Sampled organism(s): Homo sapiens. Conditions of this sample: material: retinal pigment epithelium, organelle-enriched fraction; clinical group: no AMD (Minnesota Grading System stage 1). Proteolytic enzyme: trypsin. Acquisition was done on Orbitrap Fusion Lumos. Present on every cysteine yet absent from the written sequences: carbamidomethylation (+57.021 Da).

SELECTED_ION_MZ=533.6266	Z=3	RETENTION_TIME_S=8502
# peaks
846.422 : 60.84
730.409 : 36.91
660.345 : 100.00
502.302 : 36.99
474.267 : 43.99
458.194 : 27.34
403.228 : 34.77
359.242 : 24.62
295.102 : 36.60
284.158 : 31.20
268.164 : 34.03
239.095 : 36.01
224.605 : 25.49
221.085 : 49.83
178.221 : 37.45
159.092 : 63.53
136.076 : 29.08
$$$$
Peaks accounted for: 359.242: y3 +LAR | 474.267: y4 +D | 660.345: y5 +W | 846.422: y6 +W | 284.158: b3-H2O | 268.164: PGL internal | 159.092: imm. W
Candidate: STLAPGLLWWDLAR
P(correct): 90%
Mods: none | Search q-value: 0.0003 | Taxon: Homo sapiens | Order taken from the database: S1-L8, L12-R14